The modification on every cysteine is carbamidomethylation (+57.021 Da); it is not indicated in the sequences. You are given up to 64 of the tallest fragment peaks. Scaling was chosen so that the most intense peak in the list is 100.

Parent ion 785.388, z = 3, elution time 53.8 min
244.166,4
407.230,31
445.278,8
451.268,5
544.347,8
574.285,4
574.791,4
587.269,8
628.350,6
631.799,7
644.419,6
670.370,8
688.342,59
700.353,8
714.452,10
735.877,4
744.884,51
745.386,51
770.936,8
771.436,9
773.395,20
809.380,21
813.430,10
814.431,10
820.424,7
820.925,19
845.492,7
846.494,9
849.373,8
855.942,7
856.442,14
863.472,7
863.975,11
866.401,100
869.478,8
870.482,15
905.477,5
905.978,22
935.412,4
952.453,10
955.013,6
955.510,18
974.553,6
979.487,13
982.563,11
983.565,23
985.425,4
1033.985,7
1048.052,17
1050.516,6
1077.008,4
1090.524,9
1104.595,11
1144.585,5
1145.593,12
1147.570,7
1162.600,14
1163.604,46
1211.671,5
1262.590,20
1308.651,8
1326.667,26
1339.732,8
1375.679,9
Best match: ALGFSSDQEIVDLLGDNEYLR, highly likely
Mods: none | Elemental formula: C103H160N26O37 | Calculated monoisotopic mass: 2353.1438 Da | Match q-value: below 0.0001
Fragment matches:
| m/z | ion |
|---|---|
| 451.268 | y3 |
| 809.380 | y6 |
| 866.401 | y7 |
| 979.487 | y8 |
| 935.412 | b9 |
| 1147.570 | b11 |
| 1262.590 | b12 |
| 1375.679 | b13 |
| 849.373 | y7-NH3 |
| 1077.008 | y19-NH3(2+) |

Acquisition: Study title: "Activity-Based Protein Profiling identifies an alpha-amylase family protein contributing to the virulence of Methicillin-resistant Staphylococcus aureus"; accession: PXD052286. Sample: Staphylococcus aureus. Enzyme: trypsin. Instrument: LTQ Orbitrap, CID.